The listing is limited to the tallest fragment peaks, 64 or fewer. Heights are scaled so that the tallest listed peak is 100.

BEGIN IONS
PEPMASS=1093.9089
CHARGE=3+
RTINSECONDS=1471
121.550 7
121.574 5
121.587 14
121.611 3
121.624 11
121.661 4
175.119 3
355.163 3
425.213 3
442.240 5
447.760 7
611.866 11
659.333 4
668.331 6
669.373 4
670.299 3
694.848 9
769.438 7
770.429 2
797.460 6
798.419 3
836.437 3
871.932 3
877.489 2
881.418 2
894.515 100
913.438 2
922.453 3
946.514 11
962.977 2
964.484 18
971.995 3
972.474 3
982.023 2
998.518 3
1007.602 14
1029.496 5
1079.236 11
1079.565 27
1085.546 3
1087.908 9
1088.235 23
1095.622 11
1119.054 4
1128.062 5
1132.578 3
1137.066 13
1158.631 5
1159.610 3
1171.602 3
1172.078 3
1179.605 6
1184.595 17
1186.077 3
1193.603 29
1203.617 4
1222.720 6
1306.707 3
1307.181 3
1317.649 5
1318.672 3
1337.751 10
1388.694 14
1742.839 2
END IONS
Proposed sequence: TPSRPEPAQPAANAPAADTVDKSLPPAAVNGIR
Confidence: confident
Mods: none; Elemental formula: C141H231N43O47; Calculated mass: 3278.7008 Da; Precursor mass error: +1.3 ppm; Precursor neutral mass: 3278.705 Da; Order taken from the database: T1-R4, P5-E6, P7-A8, P10-A11, P15-D18, K22-S23, P26-I32
Matched peaks:
175.119  y1
355.163  internal PAAD
425.213  b4-NH3
442.240  b4
447.760  y9^2+
611.866  y12^2+
659.333  b13^2+
668.331  b6
669.373  y13^2+
694.848  b14^2+
769.438  y15^2+
797.460  y8
836.437  b8
871.932  b18^2+
877.489  y9-NH3
894.515  y9
913.438  b19-H2O^2+
922.453  b19^2+
946.514  y19^2+
962.977  b20-H2O^2+
964.484  b9
971.995  b20^2+
982.023  y20^2+
1007.602  y10
1029.496  b21^2+
1087.908  precursor-H2O^3+
1088.235  precursor-NH3^3+
1128.062  b23-H2O^2+
1132.578  b11
1137.066  b23^2+
1158.631  y24^2+
1184.595  b24-H2O^2+
1193.603  b24^2+
1203.617  b12
1222.720  y12
1306.707  y27^2+
1317.649  b13
1337.751  y13
1388.694  b14
1742.839  b18

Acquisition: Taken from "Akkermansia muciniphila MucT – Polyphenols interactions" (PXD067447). This sample is of Akkermansia muciniphila ATCC BAA-835 origin. Experimental condition: strain: MucT (ATCC BAA-835); material: cells; medium: basal medium; treatment: vehicle control; time: 12 h. The protease here was trypsin. Instrument and fragmentation method: Orbitrap Exploris 480, HCD.